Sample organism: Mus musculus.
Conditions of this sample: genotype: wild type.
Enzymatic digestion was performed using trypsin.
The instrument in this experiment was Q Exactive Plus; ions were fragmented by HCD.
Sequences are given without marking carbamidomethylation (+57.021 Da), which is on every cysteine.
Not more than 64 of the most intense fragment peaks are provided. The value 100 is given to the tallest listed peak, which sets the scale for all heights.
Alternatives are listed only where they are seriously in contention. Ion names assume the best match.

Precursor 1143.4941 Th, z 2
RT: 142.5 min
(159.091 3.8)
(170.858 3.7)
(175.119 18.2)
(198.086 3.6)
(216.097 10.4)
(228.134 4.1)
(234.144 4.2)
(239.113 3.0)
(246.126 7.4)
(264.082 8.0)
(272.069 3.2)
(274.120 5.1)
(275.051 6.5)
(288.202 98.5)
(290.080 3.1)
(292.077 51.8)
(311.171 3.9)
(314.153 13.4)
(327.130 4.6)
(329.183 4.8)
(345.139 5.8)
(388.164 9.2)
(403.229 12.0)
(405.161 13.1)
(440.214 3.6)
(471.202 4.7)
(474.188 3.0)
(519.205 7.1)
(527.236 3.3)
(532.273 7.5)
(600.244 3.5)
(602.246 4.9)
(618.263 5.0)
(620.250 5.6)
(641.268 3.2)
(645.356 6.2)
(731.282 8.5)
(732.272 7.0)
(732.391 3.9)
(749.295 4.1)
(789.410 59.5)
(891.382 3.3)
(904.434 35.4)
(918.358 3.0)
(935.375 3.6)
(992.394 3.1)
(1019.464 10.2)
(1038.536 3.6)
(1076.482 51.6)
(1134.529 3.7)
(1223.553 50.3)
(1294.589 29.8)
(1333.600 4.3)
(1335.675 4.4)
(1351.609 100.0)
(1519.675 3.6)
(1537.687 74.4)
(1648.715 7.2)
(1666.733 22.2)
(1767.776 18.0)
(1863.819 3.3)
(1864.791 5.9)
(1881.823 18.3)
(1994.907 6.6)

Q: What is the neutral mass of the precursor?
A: Subtract 1.00728 from the m/z and multiply the result by 2: 2284.974 Da.

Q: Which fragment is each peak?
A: 159.09 -> imm W, 175.12 -> y1, 198.09 -> NT-H2O internal, 216.10 -> NT internal, 228.13 -> IN internal, 246.13 -> CI-CO internal, 264.08 -> a2, 274.12 -> CI internal, 288.20 -> y2, 292.08 -> b2, 311.17 -> INT-H2O internal, 327.13 -> NTE-H2O internal, 329.18 -> INT internal, 345.14 -> NTE internal, 388.16 -> CIN internal, 403.23 -> y3, 405.16 -> b3, 519.21 -> b4, 532.27 -> y4, 602.25 -> b5-H2O, 620.25 -> b5, 645.36 -> y5, 731.28 -> b6-H2O, 732.27 -> b6-NH3, 732.39 -> y6, 749.30 -> b6, 789.41 -> y7, 904.43 -> y8, 935.38 -> b7, 992.39 -> b8, 1019.46 -> y9, 1076.48 -> y10, 1223.55 -> y11, 1294.59 -> y12, 1333.60 -> y13-H2O, 1351.61 -> y13, 1519.68 -> y14-H2O, 1537.69 -> y14, 1648.72 -> y15-H2O, 1666.73 -> y15, 1767.78 -> y16, 1863.82 -> y17-H2O, 1864.79 -> y17-NH3, 1881.82 -> y17, 1994.91 -> y18

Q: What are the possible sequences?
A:
1) MCINTEWGAFGDDGSLEDIR | 99%

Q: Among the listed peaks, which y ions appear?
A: y1, y2, y3, y4, y5, y6, y7, y8, y9, y10, y11, y12, y13, y14, y15, y16, y17 and y18.

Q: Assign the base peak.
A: Peak at m/z 1351.609, assigned y13: the last 13 residues (GAFGDDGSLEDIR), charge 1+.

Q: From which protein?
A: Hexokinase-1 (Hk1, P17710), residues 311 to 330.

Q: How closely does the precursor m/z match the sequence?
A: The m/z should be 1143.4937 in theory, so the error is +0.3 ppm.